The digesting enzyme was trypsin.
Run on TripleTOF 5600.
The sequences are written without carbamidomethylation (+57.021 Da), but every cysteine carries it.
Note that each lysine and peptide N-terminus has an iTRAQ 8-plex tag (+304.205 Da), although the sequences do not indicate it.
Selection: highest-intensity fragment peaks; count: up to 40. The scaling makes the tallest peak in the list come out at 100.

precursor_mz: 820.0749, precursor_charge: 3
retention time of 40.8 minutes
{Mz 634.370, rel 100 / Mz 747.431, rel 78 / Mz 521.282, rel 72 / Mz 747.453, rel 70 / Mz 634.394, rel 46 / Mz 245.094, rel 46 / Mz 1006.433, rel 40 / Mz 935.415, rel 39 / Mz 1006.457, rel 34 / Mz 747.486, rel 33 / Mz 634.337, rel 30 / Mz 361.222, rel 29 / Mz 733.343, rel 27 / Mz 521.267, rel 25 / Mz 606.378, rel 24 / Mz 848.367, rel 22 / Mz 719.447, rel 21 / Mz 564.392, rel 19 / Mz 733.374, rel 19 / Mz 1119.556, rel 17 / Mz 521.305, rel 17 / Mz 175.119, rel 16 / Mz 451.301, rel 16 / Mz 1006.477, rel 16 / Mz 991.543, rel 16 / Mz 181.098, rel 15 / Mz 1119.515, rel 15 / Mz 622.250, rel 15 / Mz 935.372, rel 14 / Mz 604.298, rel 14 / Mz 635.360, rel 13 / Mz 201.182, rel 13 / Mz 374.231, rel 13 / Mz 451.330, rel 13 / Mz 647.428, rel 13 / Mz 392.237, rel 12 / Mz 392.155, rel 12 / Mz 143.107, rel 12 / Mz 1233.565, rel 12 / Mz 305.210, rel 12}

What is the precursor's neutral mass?
(m/z − 1.00728) × 3 = 2457.203 Da.

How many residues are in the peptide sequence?
Residues: 19.

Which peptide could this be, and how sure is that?
1. SEIIPM[+15.9949]FSNLASDEQDSVR	high, 99%

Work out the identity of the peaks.
y1 (175.119); internal PM[+15.9949] (245.094); cleaved tag (305.210); y3 (361.222); b1 (392.237); b2 (521.282); y5 (604.298); a3 (606.378); b3 (634.370); y6 (733.343); b4 (747.453); y7 (848.367); y8 (935.415); b6 (991.543); y9 (1006.433); y10 (1119.515); y11 (1233.565)